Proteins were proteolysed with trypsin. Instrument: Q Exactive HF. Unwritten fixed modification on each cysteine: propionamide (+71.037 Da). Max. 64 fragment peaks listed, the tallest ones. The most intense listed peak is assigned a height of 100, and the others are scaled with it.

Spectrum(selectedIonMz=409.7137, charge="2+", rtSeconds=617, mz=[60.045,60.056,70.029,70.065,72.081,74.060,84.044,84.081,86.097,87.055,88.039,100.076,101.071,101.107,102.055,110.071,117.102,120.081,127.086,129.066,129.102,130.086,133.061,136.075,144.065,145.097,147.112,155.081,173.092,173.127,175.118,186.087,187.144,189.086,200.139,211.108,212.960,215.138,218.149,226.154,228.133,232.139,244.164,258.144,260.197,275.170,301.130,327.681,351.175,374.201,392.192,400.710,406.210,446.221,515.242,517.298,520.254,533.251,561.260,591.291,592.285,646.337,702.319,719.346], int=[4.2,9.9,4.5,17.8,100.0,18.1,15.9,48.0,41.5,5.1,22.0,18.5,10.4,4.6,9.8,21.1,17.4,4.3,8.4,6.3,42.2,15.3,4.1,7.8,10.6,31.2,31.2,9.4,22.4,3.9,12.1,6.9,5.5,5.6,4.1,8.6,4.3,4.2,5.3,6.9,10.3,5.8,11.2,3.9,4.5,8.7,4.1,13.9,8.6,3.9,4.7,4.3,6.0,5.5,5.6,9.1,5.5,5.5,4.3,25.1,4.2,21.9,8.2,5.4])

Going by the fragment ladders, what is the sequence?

Given a precursor m/z of 409.7137 and a charge of 2+, the neutral mass equals 817.413 Da.

Beginning at water plus a proton (19.018), read the y ions from the C-terminus:
y1 147.112: +128.094 = K
y2 218.149: +71.037 = A
y3 275.170: +57.021 = G
y4 406.210: +131.040 = M
y5 520.254: +114.044 = N
y6 591.291: +71.037 = A
y7 719.346: +128.055 = Q
Subtract the last y ion from the whole peptide (MH+): 99.07 = V

The matching sequence is VQANMGAK, which has a calculated mass of 817.412 Da.

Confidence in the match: 99%
Assigned peaks:
| m/z | ion |
|---|---|
| 72.081 | immonium V |
| 84.044 | immonium Q-NH3 |
| 84.081 | immonium K-NH3 |
| 87.055 | immonium N |
| 101.071 | immonium Q |
| 101.107 | immonium K |
| 129.102 | y1-H2O |
| 130.086 | y1-NH3 |
| 147.112 | y1 |
| 200.139 | a2 |
| 211.108 | b2-NH3 |
| 218.149 | y2 |
| 228.133 | b2 |
| 258.144 | y3-NH3 |
| 275.170 | y3 |
| 400.710 | precursor-H2O++ |
| 406.210 | y4 |
| 520.254 | y5 |
| 591.291 | y6 |
| 702.319 | y7-NH3 |
| 719.346 | y7 |